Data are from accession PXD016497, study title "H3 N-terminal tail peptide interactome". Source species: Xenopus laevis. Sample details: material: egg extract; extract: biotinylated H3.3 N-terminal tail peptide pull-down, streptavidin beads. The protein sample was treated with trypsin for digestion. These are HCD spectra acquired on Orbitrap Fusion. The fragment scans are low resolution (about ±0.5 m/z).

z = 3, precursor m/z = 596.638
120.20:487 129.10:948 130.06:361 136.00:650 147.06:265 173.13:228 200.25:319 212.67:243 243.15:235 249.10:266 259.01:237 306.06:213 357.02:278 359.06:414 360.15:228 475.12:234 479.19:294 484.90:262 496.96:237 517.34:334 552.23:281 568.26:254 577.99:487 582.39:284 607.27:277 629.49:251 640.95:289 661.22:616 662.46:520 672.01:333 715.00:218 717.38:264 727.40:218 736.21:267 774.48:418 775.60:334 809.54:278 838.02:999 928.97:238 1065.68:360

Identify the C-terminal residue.
Lysine, symbol K.

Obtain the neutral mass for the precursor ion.
That works out to 1786.892 Da: (m/z − 1.00728) × 3.

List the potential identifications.
LGFEEFKYLWDNVK
Match confidence: 99%
Other contenders: nothing close

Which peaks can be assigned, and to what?
147.06 y1 | 475.12 y4 | 661.22 y5 | 774.48 y6 | 1065.68 y8 | 607.27 y9²⁺ | 736.21 y11²⁺ | 809.54 y12²⁺ | 838.02 y13²⁺ | 715.00 b11²⁺ | 129.10 y1-H2O | 120.20 imm F | 136.00 imm Y

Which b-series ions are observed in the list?
b11.

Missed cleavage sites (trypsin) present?
The missed-cleavage count is 1, with no cut after K7.

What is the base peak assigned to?
The signal at m/z 838.02 corresponds to y13²⁺, namely the last 13 residues (GFEEFKYLWDNVK), charge 2+.